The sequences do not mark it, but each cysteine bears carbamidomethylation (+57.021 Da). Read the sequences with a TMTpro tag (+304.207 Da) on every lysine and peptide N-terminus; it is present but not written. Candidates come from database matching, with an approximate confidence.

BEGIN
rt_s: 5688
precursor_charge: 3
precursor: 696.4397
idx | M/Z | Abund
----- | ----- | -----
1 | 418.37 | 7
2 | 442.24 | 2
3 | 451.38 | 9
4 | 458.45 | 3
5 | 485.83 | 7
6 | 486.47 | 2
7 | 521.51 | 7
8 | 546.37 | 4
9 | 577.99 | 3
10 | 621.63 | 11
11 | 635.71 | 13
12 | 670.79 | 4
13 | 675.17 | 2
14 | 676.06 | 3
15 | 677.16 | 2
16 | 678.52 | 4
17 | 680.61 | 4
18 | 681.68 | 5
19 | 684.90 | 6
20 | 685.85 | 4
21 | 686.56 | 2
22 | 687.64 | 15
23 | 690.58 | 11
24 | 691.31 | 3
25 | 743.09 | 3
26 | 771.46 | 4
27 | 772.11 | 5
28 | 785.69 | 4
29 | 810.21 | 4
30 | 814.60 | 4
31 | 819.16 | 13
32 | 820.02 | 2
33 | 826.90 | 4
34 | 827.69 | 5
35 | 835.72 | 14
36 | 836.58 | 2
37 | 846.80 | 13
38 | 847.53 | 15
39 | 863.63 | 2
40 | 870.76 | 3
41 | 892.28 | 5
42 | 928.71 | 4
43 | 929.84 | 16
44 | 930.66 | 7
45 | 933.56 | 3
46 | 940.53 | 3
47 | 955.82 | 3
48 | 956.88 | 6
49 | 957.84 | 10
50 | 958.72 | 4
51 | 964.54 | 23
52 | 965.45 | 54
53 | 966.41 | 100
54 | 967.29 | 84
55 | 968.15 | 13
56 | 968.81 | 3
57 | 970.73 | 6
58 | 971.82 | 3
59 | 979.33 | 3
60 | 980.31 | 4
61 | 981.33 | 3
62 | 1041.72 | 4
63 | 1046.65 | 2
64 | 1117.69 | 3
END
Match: LQGSGVSLASKK
Confidence: 99%
Elemental formula: C74[13C]21H166N18[15N]6O26; Monoisotopic mass: 2086.2932 Da; Explained intensity: 14%; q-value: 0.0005; Measured neutral mass: 2086.297 Da; Order taken from the database: S4-V6, S10-K11
Fragment matches:
418.37 b1
451.38 y1
546.37 b2
621.63 y6++
743.09 y9++
819.16 b11++
835.72 y11++
933.56 b7
970.73 y3
971.82 y3 isotope
1041.72 y4
1046.65 b8
1117.69 b9

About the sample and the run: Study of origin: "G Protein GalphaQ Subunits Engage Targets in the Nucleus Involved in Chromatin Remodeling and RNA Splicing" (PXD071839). The sample derives from Homo sapiens. The sample: strain: HEK293A; material: cells; extract: streptavidin pulldown of biotinylated proteins; multiplexed conditions: Galphaq(Q209L)-TurboID, Galphaq(wild type)-TurboID, TurboID-CaaX control. The peptides result from digestion with trypsin. Peptides were fragmented with CID and the spectra were recorded on Orbitrap Fusion. MS2 resolution: low (0.5 m/z tolerance).